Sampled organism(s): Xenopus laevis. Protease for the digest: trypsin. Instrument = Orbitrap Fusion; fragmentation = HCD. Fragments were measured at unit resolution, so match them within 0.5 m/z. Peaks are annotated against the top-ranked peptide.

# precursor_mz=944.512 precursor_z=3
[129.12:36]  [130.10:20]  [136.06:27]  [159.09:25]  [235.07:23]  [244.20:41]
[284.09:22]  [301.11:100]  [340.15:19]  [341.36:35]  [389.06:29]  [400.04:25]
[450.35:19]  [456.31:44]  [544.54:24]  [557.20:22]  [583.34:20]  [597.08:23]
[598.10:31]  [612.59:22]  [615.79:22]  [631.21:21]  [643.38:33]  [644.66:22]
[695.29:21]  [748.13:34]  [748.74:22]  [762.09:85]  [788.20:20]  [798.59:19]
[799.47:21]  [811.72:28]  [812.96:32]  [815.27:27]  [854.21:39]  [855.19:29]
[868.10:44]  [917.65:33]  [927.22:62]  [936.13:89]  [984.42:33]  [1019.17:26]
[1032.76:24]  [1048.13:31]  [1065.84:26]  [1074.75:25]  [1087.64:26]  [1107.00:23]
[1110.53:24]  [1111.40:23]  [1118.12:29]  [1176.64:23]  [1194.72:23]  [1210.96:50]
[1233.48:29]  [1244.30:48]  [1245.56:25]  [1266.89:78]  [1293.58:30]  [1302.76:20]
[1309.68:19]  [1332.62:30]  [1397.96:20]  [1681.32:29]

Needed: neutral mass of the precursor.
2830.514 Da, obtained as 3 × (m/z − 1.00728).

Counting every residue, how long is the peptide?
25 residues.

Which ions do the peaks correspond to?
| m/z | ion |
|---|---|
| 301.11 | b2 |
| 762.09 | b13^2 |
| 1210.96 | y11 |
| 868.10 | b15^2 |
| 456.31 | y4 |
| 129.12 | y1-18 |
| 341.36 | y3-18 |
| 748.13 | y13^2 |
| 917.65 | y17^2 |
| 984.42 | y9 |
| 1293.58 | b23^2 |
| 811.72 | b14^2 or y22^3 |
| 136.06 | immonium Y |
| 159.09 | immonium W |
| 400.04 | b3 or y7^2 |
| 583.34 | b10^2 |
| 1309.68 | y12 |
| 798.59 | y7 |

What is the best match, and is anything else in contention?
YHVEVNRVPAGNWVLIEGVDQPIVK
How sure: near certain
Alternative assignments: none found

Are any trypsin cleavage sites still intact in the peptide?
n = 1; after R7.

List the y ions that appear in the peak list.
y4, y7, y9, y11, y12, y13 and y17.